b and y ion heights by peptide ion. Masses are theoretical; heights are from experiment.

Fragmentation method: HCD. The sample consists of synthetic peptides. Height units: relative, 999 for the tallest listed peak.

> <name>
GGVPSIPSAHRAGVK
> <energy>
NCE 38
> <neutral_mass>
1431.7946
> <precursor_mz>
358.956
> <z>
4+
#mz	rel. int.	annotation
115.050	100	b2
147.113	999	y1
214.119	130	b3
246.181	80	y2
303.203	30	y3
311.171	70	b4
334.204	220	y6++
369.722	130	y7++
374.240	100	y4
398.203	60	b5
413.238	320	y8++
452.238	80	b10++
461.764	330	y9++
530.341	210	y5
610.349	120	y12++
667.400	260	y6
738.437	270	y7
825.469	599	y8
922.522	270	y9

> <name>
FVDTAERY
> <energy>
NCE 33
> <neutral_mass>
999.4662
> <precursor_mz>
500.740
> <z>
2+
#mz	rel. int.	annotation
247.144	100	b2
338.182	40	y2
362.171	30	b3
467.225	40	y3
538.262	90	y4
639.310	290	y5
754.337	999	y6
853.405	140	y7

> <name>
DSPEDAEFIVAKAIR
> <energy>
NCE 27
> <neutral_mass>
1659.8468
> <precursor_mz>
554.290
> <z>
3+
#mz	rel. int.	annotation
203.066	208	b2
359.240	42	y3
459.300	42	y8++
523.821	83	y9++
558.372	125	y5
559.340	167	y10++
616.854	458	y11++
657.441	125	y6
681.375	375	y12++
729.901	999	y13++

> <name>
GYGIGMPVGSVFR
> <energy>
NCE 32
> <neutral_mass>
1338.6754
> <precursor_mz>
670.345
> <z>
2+
#mz	rel. int.	annotation
175.119	60	y1
221.092	100	b2
278.114	270	b3
322.187	20	y2
381.219	80	y7++
391.198	20	b4
421.256	10	y3
446.739	10	y8++
448.219	20	b5
508.288	20	y4
565.309	90	y5
579.260	10	b6
664.378	40	y6
761.430	999	y7
892.471	120	y8
949.492	679	y9
1062.576	30	y10
1119.598	90	y11

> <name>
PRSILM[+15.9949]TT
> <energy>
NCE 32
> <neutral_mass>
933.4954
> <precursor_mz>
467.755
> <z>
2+
#mz	rel. int.	annotation
120.066	240	y1
221.113	180	y2
227.642	20	b4++
254.161	80	b2
284.184	100	b5++
341.193	60	b3
357.702	150	b6++
368.149	20	y3
408.226	40	b7++
454.277	360	b4
567.361	999	b5
714.397	410	b6
815.444	50	b7

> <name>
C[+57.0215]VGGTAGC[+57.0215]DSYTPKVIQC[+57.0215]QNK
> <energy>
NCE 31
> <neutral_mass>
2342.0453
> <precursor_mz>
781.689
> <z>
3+
#mz	rel. int.	annotation
147.113	40	y1
260.106	420	b2
261.156	80	y2
317.128	180	b3
374.149	20	b4
389.214	20	y3
475.197	10	b5
549.245	120	y4
557.805	110	y9++
608.329	20	y10++
677.304	130	y5
733.377	80	y12++
790.388	160	y6
790.891	20	y13++
870.906	70	y14++
889.456	70	y7
899.417	370	y15++
934.935	280	y16++
985.459	110	y17++
1013.970	120	y18++
1042.480	999	y19++
1092.015	50	y20++
1114.604	310	y9
1215.651	90	y10
1378.715	10	y11
1465.747	20	y12

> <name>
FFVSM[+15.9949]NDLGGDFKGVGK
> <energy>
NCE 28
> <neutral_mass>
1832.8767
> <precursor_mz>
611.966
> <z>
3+
#mz	rel. int.	annotation
147.113	60	y1
204.134	180	y2
295.144	739	b2
303.203	20	y3
318.197	50	y6++
360.224	140	y4
394.213	80	b3
404.222	30	y8++
432.732	80	y9++
488.319	50	y5
489.274	70	y10++
603.809	90	y12++
628.280	20	b5
635.388	120	y6
677.327	170	y13++
720.843	919	y14++
750.414	40	y7
770.377	999	y15++
807.436	90	y8
843.911	190	y16++
857.350	70	b7
864.457	470	y9
977.541	140	y10
1092.568	50	y11
1206.611	70	y12

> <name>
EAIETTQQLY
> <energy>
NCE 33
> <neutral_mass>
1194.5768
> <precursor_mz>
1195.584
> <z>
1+
#mz	rel. int.	annotation
182.081	350	y1
201.087	999	b2
295.165	210	y2
314.171	769	b3
443.214	629	b4
544.261	340	b5
645.309	170	b6
773.368	190	b7
901.426	230	b8
1014.510	60	b9